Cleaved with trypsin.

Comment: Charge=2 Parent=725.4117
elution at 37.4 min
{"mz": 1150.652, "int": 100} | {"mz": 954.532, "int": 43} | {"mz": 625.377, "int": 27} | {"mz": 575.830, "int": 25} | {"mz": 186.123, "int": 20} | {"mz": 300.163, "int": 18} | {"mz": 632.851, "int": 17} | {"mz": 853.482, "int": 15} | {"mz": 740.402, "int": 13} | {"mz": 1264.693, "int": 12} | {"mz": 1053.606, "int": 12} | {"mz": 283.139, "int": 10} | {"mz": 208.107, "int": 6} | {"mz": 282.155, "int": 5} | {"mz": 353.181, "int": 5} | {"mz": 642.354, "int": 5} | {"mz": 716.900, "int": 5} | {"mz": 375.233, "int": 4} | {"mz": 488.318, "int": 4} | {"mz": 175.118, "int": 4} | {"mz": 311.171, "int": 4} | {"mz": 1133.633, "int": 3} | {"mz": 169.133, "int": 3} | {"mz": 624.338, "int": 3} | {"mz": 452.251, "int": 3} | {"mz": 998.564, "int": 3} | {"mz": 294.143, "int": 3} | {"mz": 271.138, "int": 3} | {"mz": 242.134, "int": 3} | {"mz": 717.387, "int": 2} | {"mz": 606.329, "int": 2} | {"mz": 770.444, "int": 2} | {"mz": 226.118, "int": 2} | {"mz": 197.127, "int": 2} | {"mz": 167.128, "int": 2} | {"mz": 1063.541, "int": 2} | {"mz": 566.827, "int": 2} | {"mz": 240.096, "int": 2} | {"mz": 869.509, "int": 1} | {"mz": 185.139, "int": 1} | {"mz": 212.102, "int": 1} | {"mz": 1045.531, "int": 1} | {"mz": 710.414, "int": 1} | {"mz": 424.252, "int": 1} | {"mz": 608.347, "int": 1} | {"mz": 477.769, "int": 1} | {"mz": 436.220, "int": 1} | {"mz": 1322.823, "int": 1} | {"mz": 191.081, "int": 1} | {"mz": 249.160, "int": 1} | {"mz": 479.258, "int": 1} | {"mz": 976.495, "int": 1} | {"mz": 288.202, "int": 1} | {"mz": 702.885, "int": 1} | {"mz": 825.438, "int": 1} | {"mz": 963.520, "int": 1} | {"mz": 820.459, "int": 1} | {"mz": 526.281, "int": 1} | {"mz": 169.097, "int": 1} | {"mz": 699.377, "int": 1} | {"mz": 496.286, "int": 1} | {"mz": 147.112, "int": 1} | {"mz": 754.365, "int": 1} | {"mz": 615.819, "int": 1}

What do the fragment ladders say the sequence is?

For precursor m/z 725.4117 and charge 2+: neutral mass 1448.809 Da.

y ladder, starting at 19.018 for water plus a proton, read from the C-terminus:
y1 175.118: +156.100 = R
y2 288.202: +113.084 = L/I
y3 375.233: +87.031 = S
y4 488.318: +113.085 = L/I
y5 625.377: +137.059 = H
y6 740.402: +115.025 = D
y7 853.482: +113.080 = L/I
y8 954.532: +101.050 = T
y9 1053.606: +99.074 = V
y10 1150.652: +97.046 = P
y11 1264.693: +114.041 = N
Gap from the last y ion to MH+: 185.12 = tentatively G + K, order unknown

With a proton (1.007) as the starting point, the b ladder from the N-terminus reads:
b2 186.123: +185.116 = tentatively G + K, order unknown
b3 300.163: +114.040 = N
b5 496.286: +196.123 = tentatively P + V, order unknown
b7 710.414: +214.128 = tentatively L/I + T, order unknown
b8 825.438: +115.024 = D

Putting the steps together: <gap 185.116>NPVTLDHLSLR. This is not a full sequence. L stands for leucine or isoleucine, which have the same mass.

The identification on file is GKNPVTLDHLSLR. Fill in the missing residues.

GK accounts for the 185.116 gap (calc. 185.116).
The whole peptide comes to 1448.810 Da, against 1448.809 measured.

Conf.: confident, 99%
Interpreted peaks: 169.097 is b(2)-17 | 169.133 is int PV-28 | 175.118 is y(1) | 186.123 is b(2) | 197.127 is int PV | 212.102 is int NP | 282.155 is b(3)-18 | 283.139 is b(3)-17 | 288.202 is y(2) | 300.163 is b(3) | 311.171 is int NPV | 375.233 is y(3) | 477.769 is y(8)^2 | 479.258 is b(5)-17 | 488.318 is y(4) | 496.286 is b(5) | 526.281 is int PVTLD | 566.827 is y(10)-18^2 | 575.830 is y(10)^2 | 608.347 is y(5)-17 | 624.338 is y(11)-17^2 | 625.377 is y(5) | 632.851 is y(11)^2 | 710.414 is b(7) | 716.900 is parent-17^2 | 740.402 is y(6) | 825.438 is b(8) | 853.482 is y(7) | 954.532 is y(8) | 1053.606 is y(9) | 1133.633 is y(10)-17 | 1150.652 is y(10) | 1264.693 is y(11)